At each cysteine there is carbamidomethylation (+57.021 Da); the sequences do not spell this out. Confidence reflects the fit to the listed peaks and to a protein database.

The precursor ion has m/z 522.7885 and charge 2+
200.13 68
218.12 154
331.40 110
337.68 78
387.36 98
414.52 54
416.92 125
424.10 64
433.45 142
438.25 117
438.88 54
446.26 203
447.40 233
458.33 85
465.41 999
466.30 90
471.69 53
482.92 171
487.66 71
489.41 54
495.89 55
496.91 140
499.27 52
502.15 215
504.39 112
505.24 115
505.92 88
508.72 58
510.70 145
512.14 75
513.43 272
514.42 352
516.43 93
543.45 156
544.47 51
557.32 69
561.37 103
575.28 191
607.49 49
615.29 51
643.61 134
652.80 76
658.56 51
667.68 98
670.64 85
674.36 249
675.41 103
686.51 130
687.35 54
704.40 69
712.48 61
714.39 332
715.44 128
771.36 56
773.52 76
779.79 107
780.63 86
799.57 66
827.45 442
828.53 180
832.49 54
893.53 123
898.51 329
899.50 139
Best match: DRDDLVIAK
ID confidence: 99%
Alternatives: none
Modified residues: none | Formula: C44H77N13O16 | Monoisotopic mass: 1043.5611 Da | Precursor error: +1.3 ppm | Share of listed intensity explained: 41% | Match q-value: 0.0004 | Residues the ladder does not order: none
Identified fragments: 218.12 y2 +AK; 331.40 y3 +I; 543.45 y5 +LV; 658.56 y6 +D; 773.52 y7 +D; 465.41 y8(2+) +R; 502.15 b4; 615.29 b5 +L; 714.39 b6 +V; 827.45 b7 +I; 898.51 b8 +A; 200.13 y2-H2O; 387.36 y7(2+) or b3; 544.47 y5 isotope; 715.44 b6 isotope; 828.53 b7 isotope; 899.50 b8 isotope

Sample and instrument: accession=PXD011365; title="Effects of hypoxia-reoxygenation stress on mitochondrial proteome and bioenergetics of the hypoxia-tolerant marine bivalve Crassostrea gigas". Sampled organism(s): Magallana gigas. Experimental condition: material: gill mitochondria; extract: phosphoprotein-enriched mitochondrial proteins. Protease used: trypsin. Fragment tolerance: 0.5 m/z.